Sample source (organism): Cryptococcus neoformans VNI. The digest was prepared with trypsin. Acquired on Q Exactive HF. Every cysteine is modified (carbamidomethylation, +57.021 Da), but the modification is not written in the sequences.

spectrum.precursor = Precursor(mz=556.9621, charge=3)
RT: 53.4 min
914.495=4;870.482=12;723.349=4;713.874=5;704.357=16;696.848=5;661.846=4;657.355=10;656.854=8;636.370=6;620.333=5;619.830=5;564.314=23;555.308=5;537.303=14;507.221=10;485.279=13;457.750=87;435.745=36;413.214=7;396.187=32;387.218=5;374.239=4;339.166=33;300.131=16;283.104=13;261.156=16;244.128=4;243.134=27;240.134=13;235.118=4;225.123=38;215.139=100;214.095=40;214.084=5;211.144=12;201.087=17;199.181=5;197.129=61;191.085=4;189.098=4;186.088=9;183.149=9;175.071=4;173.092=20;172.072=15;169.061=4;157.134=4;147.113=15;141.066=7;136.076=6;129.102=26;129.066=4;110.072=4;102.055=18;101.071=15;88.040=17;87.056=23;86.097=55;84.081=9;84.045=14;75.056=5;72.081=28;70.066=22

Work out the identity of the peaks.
{"y1 +K": 147.113, "y2 +N": 261.156, "y3 +I": 374.239, "y4 +Y": 537.303, "y5 +V": 636.370, "y6(2+) +H": 387.218, "y7 +P": 870.482, "y7(2+)": 435.745, "y8(2+) +V": 485.279, "y10(2+) +GT": 564.314, "y12(2+) +GQ": 656.854, "y13(2+) +N": 713.874, "b2 +EL": 243.134, "y1-H2O": 129.102, "y2-NH3": 244.128, "y10-H2O(2+)": 555.308, "y11-NH3(2+)": 619.830, "b2-H2O": 225.123, "b3-H2O": 339.166, "b4-H2O": 396.187, "a1": 102.055, "a2": 215.139, "NG internal": 172.072, "GQ internal": 186.088, "VP internal": 197.129, "PH internal": 235.118, "NGQ internal": 300.131, "LNGQ internal": 413.214, "Imm-P": 70.066, "Imm-V": 72.081, "Imm-E-H2O": 84.045, "Imm-K-NH3": 84.081, "Imm-L/I": 86.097, "Imm-N": 87.056, "Imm-Q": 101.071, "Imm-H": 110.072, "Imm-Y": 136.076, "y11-NH3(2+) isotope": 620.333, "y12(2+) isotope": 657.355}

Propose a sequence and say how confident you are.
ELNGQGTVPHVYINK
P(correct): 0.99
Competing matches: n/a

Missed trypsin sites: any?
No site was missed.

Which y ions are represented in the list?
y1, y2, y3, y4, y5, y6, y7, y8, y10, y12 and y13.